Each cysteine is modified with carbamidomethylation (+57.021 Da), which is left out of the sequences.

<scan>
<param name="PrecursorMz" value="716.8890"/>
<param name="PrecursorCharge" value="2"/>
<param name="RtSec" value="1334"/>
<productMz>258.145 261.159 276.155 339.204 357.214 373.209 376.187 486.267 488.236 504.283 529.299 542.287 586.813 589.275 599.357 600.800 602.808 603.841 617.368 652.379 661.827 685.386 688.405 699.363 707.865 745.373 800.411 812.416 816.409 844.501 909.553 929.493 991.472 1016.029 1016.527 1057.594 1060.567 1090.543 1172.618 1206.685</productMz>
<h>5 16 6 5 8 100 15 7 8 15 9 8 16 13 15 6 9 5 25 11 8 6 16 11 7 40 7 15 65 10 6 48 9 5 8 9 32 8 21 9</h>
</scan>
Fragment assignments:
258.145	y2-18
261.159	b2
276.155	y2
357.214	int. LDK
373.209	y3
376.187	b3
486.267	b4-18
488.236	y4
504.283	b4
529.299	y10^2
586.813	y11^2
599.357	b5-18
617.368	b5
688.405	b6
745.373	y7
816.409	y8
844.501	b8
929.493	y9
1057.594	y10
1060.567	b10
1172.618	y11
Possible peptides:
#1 FLDKLAGVTDPEK, probability 99%
PTMs: none | Chemical formula: C65H105N15O21 | Monoisotopic mass: 1431.7609 Da | Error: +1.7 ppm | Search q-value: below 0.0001 | Taxon: Myxococcus xanthus | Measured neutral mass: 1431.763 Da | Stretches of unproven order: F1-L2, G7-V8, E12-K13

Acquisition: The sample is from Myxococcus xanthus DK 1622. Cells grown exponentially in 1% CTT broth; whole-cell SLS lysis, trypsin digest and DIA, or biotin labelling, streptavidin pull-down and on-bead digest with DDA; nanoLC C18, Orbitrap Exploris 480, HCD. Experimental condition: strain: DK1622 background; material: cells. The peptides come from proteins digested with trypsin. Mass spectrometer: Orbitrap Exploris 480. Fragmentation method: HCD.